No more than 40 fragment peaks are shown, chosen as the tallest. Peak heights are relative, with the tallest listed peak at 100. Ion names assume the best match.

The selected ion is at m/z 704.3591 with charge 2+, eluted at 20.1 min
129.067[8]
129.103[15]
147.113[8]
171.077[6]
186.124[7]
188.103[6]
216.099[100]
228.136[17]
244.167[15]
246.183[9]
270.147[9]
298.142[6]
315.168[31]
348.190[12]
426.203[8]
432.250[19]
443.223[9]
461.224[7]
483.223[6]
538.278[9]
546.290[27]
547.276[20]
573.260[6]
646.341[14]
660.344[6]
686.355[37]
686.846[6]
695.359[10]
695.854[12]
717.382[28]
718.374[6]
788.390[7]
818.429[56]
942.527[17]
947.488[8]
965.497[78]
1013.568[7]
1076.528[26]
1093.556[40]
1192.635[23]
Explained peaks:
147.113: y1
246.183: y2
432.250: y4
547.276: y5
646.341: y6
717.382: y7
818.429: y8
965.497: y9
1093.556: y10
1192.635: y11
216.099: b2
315.168: b3
443.223: b4
129.103: y1-H2O
947.488: y9-H2O
1076.528: y10-NH3
538.278: y10-H2O(2+)
298.142: b3-NH3
426.203: b4-NH3
188.103: a2
695.359: p-H2O(2+)
695.854: p-NH3(2+)
228.136: internal VQ
Top hit: TNVQFTAVDGEVK, probability 99%
Mass error: -0.4 ppm | Intensity explained: 74% | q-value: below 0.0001 | Neutral mass: 1406.704 Da | Residues whose order the peaks leave open: T1-N2, G10-E11

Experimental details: Source species: Acididesulfobacillus acetoxydans. Recorded for this sample: strain: DSM 29876; material: cells; medium: anoxic basal medium with glycerol and yeast extract; time: mid-exponential phase; treatment: nitrate as electron acceptor (20 mM nitrate). Digestion enzyme: trypsin. Measured on Orbitrap Exploris 480 (HCD).